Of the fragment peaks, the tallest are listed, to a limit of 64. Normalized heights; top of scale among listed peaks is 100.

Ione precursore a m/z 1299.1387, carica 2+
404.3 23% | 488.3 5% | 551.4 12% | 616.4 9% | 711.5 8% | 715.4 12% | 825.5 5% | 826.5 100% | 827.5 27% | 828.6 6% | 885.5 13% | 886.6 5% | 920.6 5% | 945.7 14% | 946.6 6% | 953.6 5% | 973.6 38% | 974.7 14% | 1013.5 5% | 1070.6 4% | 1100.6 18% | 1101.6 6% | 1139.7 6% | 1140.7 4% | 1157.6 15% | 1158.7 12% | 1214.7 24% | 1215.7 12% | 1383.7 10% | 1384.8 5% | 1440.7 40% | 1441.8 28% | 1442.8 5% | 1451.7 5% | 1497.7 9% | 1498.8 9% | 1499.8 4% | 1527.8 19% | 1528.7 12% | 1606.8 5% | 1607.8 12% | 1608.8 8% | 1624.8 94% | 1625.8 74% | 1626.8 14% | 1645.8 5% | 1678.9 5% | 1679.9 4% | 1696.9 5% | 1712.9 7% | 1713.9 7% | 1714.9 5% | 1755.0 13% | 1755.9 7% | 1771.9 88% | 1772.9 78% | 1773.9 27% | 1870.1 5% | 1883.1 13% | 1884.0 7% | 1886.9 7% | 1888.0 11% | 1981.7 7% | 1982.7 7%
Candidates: {"[iTRAQ8plex]-VFC[Carbamidomethyl]DFPSPENSQGIVQTPDR": "secure"}
Modified residues: an iTRAQ 8-plex tag on the N-terminus and carbamidomethylation on C3
Elemental formula: C106[13C]7H173N30[15N]O37S
Share of listed intensity explained: 87%
Protein match: GPRIN family member 3 (Gprin3, A0ABK0LZG4)
Precursor neutral mass: 2596.263 Da
Residues the ladder does not order: P8-E9, G13-I14, T17-R20
Peaks accounted for: b1 = 404.3; y4 = 488.3; b2 = 551.4; y5 = 616.4; b3 = 711.5; y6 = 715.4; b4 = 826.5; b4 M+1 = 827.5; y8 = 885.5; a5 = 945.7; b5 = 973.6; b5 M+1 = 974.7; y9 = 1013.5; b6 = 1070.6; y10 = 1100.6; y10 M+1 = 1101.6; b7-H2O = 1139.7; b7-H2O M+1 = 1140.7; b7 = 1157.6; b7 M+1 = 1158.7; y11 = 1214.7; y11 M+1 = 1215.7; b9 = 1383.7; b9 M+1 = 1384.8; y13 = 1440.7; y13 M+1 = 1441.8; b10 = 1497.7; b10 M+1 = 1498.8; y14 = 1527.8; y14 M+1 = 1528.7; y15-H2O = 1606.8; y15-NH3 = 1607.8; y15-NH3 M+1 = 1608.8; y15 = 1624.8; y15 M+1 = 1625.8; b12 = 1712.9; b12 M+1 = 1713.9; y16-NH3 = 1755.0; y16-NH3 M+1 = 1755.9; y16 = 1771.9; y16 M+1 = 1772.9; b14 = 1883.1; b14 M+1 = 1884.0; y17 = 1886.9

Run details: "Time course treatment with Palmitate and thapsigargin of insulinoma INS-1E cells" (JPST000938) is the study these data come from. Sample origin: Rattus rattus. The proteins were cleaved with trypsin. How were the spectra acquired? On LTQ Orbitrap Velos, using CID. MS2 resolution: low (0.5 m/z tolerance).